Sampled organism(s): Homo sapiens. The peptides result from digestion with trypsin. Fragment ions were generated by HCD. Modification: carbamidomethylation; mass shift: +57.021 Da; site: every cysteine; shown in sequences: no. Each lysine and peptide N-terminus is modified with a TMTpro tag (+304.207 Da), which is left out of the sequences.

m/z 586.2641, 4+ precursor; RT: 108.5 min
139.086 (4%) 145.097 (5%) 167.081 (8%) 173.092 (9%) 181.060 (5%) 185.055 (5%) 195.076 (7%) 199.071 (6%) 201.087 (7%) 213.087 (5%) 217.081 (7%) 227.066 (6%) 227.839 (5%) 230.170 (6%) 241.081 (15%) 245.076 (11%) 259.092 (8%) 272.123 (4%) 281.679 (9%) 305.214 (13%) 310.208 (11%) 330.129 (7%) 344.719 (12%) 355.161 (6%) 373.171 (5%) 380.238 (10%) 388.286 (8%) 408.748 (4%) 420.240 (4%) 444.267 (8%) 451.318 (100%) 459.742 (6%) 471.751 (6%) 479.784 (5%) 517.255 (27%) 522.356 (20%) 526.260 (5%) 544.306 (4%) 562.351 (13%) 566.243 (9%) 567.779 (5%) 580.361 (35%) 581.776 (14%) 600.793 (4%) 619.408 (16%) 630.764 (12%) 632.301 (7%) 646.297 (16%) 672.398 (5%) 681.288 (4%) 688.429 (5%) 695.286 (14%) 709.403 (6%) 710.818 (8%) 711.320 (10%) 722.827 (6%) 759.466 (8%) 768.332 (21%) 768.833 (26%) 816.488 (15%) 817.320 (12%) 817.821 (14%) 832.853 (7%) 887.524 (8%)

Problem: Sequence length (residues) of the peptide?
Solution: Residue count: 13.

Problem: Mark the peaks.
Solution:
451.318,y1
580.361,y2
517.255,b6-H3PO4²⁺
768.833,b10-H3PO4²⁺ isotope
768.332,b10-H3PO4²⁺
646.297,b8-H3PO4²⁺
241.081,internal EE-H2O
817.821,b10²⁺ isotope
695.286,b8²⁺
581.776,b7-H3PO4²⁺
305.214,intact tag
562.351,y2-H2O
630.764,b7²⁺
817.320,b10²⁺
245.076,internal DE
711.320,b9-H3PO4²⁺ isotope
281.679,y2-H2O²⁺
566.243,b6²⁺
259.092,internal EE
710.818,b9-H3PO4²⁺
217.081,internal DE-CO
832.853,b11-H3PO4²⁺
709.403,y3
459.742,b5-H3PO4²⁺
227.066,internal DE-H2O
672.398,b3-NH3
420.240,b1

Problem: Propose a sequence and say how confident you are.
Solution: DRICS(ph)DEEEDEEK 99%

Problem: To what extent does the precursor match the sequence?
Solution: By calculation the m/z is 586.2642, which means an error of -0.2 ppm.